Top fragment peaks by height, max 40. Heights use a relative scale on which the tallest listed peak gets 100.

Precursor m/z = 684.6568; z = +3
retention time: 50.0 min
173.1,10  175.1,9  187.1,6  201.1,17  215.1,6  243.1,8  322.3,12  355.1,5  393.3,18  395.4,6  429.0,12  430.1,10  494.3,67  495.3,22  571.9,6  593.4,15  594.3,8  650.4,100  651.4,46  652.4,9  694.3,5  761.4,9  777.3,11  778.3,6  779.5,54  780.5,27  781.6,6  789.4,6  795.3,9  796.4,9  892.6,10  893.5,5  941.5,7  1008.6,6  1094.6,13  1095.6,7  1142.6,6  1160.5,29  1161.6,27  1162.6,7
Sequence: ISFGSSDTYSDLEGVTAFR (confidence 99%)
Modifications: none | Calculated monoisotopic mass: 2050.9484 Da | Error: +0.1 ppm | Explained intensity: 77% | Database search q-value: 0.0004 | Measured neutral mass: 2050.949 Da | Order not fixed by the main ion series: I1-S2, F3-D7, S10-D11
Interpreted peaks:
m/z 175.1: y1
m/z 201.1: b2
m/z 322.3: y2
m/z 393.3: y3
m/z 494.3: y4
m/z 495.3: y4 isotope
m/z 571.9: b11-H2O++
m/z 593.4: y5
m/z 650.4: y6
m/z 651.4: y6 isotope
m/z 694.3: b7
m/z 761.4: y7-H2O
m/z 777.3: b8-H2O
m/z 778.3: b8-H2O isotope
m/z 779.5: y7
m/z 780.5: y7 isotope
m/z 795.3: b8
m/z 892.6: y8
m/z 893.5: y8 isotope
m/z 1094.6: y10
m/z 1095.6: y10 isotope
m/z 1142.6: b11-H2O
m/z 1160.5: b11

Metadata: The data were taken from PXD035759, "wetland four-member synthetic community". Sample conditions: organism: Ruminiclostridium cellulolyticum + Desulfovibrio vulgaris + Methanospirillum hungatei + Methanosaeta concilii; strain: H10 + Hildenborough + JF-1 + GP6; material: cells (quad-culture cell pellet); medium: modified VM medium with 10 g/L cellulose. Enzyme: trypsin. Fragmentation was carried out by HCD, with LTQ Orbitrap Elite as the instrument. Expect fragment mass errors of up to 0.5 m/z.